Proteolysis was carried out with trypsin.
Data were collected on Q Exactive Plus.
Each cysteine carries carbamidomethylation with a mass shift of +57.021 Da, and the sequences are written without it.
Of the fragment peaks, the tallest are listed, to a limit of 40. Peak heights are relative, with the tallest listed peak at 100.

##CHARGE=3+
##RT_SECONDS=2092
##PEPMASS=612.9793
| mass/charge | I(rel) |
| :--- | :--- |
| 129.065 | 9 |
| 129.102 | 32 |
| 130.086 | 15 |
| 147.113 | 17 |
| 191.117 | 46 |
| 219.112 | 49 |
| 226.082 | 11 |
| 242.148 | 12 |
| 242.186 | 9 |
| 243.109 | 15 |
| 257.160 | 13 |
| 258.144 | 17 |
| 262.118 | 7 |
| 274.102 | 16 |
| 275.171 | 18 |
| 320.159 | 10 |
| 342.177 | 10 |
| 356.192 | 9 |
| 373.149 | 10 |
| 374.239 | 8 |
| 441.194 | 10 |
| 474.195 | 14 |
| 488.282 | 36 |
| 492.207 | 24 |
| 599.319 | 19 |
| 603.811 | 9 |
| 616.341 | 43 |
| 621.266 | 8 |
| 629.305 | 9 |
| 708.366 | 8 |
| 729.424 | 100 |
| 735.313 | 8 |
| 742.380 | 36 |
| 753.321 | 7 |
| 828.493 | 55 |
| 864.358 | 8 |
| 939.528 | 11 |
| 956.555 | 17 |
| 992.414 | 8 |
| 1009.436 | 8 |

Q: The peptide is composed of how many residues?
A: Number of residues: 16.

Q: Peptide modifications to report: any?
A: No, there is none to report.

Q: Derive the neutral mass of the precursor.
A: 1835.916 Da. Working: subtract the proton mass 1.00728 from the m/z, then multiply by 3.

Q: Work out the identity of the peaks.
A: 147.113 y(1), 275.171 y(2), 374.239 y(3), 488.282 y(4), 616.341 y(5), 729.424 y(6), 828.493 y(7), 956.555 y(8), 219.112 b(2), 320.159 b(3), 492.207 b(5), 753.321 b(7), 1009.436 b(9), 129.102 y(1)-H2O, 130.086 y(1)-NH3, 257.160 y(2)-H2O, 258.144 y(2)-NH3, 599.319 y(5)-NH3, 939.528 y(8)-NH3, 474.195 b(5)-H2O, 621.266 b(6)-H2O, 735.313 b(7)-H2O, 864.358 b(8)-NH3, 992.414 b(9)-NH3, 191.117 a(2), 242.148 internal-LQ, 243.109 internal-NQ, 262.118 internal-FN, 274.102 internal-TGD, 342.177 internal-QNV, 356.192 internal-QQV

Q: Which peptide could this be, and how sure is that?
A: FATGDFNQQVLQNVQK (0.99)

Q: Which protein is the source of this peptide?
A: Uncharacterized protein (NEZAVI_LOCUS10211, A0A9P0MQM7), residues 74 to 89.